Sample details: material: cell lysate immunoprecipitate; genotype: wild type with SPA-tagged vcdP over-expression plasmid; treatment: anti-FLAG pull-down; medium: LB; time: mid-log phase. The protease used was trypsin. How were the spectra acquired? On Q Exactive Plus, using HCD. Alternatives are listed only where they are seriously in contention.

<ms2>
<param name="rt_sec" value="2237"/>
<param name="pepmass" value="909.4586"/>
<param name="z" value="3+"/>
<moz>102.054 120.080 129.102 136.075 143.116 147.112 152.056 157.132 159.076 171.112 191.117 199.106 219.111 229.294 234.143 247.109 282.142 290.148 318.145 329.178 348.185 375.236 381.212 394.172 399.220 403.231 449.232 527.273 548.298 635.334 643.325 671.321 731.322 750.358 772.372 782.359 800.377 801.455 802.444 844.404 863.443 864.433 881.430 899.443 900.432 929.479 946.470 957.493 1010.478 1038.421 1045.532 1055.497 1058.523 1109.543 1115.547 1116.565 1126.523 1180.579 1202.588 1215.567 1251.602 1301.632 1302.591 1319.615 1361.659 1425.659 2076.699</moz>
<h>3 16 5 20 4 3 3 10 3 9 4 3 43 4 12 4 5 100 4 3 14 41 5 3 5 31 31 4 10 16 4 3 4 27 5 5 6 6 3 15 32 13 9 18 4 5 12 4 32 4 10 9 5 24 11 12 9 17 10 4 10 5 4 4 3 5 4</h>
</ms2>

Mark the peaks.
  147.112 y1 +K
  234.143 y2 +S
  348.185 y3 +N
  449.232 y4 +T
  548.298 y5 +V
  635.334 y6 +S
  750.358 y7 +D
  863.443 y8 +L
  1010.478 y9 +M[+15.9949]
  1109.543 y10 +V
  1180.579 y11 +A
  219.111 b2 +FA
  290.148 b3 +A
  403.231 b4 +I
  1202.588 b13
  129.102 y1-H2O
  191.117 a2
  375.236 a4
  143.116 internal-AV-CO
  159.076 internal-SA
  171.112 internal-AV
  199.106 internal-PT
  247.109 internal-VM[+15.9949]
  318.145 internal-AVM[+15.9949]
  329.178 internal-TVGA
  399.220 internal-PTTV
  102.054 immonium E
  120.080 immonium F

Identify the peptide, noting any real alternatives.
* FAAIPTTVGAGSEVSSAAVM[+15.9949]LDSVTNSK	secure, 99%

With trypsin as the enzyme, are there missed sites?
Missed cleavages: none.

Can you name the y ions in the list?
y1, y2, y3, y4, y5, y6, y7, y8, y9, y10 and y11.